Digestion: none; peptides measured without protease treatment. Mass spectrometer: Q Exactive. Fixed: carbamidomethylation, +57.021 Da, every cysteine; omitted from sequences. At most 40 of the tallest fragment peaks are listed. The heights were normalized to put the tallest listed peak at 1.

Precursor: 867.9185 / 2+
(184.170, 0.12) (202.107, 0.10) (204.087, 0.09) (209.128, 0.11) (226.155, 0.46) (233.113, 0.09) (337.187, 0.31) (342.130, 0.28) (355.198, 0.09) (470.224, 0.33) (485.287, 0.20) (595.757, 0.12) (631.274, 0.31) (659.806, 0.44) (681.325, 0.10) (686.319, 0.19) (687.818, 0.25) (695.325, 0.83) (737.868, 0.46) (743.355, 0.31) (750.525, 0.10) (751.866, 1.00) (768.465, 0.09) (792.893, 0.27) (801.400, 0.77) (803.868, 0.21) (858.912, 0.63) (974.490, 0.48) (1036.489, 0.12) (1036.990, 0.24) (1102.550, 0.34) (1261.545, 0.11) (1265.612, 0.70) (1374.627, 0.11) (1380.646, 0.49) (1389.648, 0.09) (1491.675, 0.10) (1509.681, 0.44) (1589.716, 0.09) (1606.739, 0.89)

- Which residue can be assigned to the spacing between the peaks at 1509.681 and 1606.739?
  Spacing 97.058 -> proline (P), residue mass 97.053.

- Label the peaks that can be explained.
  233.11	y(2) +VD
974.49	y(10)
1102.55	y(11) +Q
1265.61	y(12) +Y
1380.65	y(13) +D
1509.68	y(14) +E
1606.74	y(15) +P
803.87	y(15)++
226.16	b(2) +KP
355.20	b(3) +E
470.22	b(4) +D
659.81	b(12)++
1389.65	b(13) +A
695.33	b(13)++
751.87	b(14)++ +I
801.40	b(15)++ +V
1491.68	y(14)-H2O
1589.72	y(15)-NH3
209.13	b(2)-NH3
337.19	b(3)-H2O
686.32	b(13)-H2O++
743.36	b(14)-NH3++
792.89	b(15)-NH3++
858.91	precursor-H2O++
342.13	internal PED

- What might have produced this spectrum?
  KPEDYQGGRTGEAIVD (99%)

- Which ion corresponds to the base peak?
  The identity of the m/z 751.866 peak is b(14)++: the first 14 residues (KPEDYQGGRTGEAI), charge 2+.

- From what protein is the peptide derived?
  Protein disulfide-isomerase A6 (Pdia6, Q922R8, Mus musculus), residues 110 to 125.